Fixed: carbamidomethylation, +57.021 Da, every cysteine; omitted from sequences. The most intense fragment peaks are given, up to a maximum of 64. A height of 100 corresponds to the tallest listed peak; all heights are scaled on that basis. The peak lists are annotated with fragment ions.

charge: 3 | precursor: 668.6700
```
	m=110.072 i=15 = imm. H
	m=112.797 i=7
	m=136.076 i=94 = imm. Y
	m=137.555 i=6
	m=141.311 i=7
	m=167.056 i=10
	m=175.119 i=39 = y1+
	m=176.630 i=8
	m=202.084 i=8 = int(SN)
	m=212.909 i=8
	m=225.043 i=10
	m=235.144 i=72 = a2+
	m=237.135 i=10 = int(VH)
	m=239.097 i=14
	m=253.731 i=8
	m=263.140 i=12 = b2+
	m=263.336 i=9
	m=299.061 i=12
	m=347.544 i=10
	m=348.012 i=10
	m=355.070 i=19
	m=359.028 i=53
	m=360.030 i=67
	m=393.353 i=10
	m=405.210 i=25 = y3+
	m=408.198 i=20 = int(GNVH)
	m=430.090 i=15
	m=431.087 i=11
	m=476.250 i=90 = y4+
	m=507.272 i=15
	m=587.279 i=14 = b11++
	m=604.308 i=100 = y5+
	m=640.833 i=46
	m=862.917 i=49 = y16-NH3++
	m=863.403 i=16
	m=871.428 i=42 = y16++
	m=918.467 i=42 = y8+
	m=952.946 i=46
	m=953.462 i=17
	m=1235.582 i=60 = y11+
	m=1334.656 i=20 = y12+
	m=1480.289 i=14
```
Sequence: VYGNVHVSTESNLQATER
Probability: 0.90
Modified residues: none
Chemical formula: C84H134N26O31
Protein: Plasmalemma vesicle-associated protein (PLVAP, Q9BX97)
Location: 48-65
Species: Homo sapiens
Measured neutral mass: 2002.988 Da

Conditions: Source organism: Homo sapiens. Ion dissociation was performed by HCD.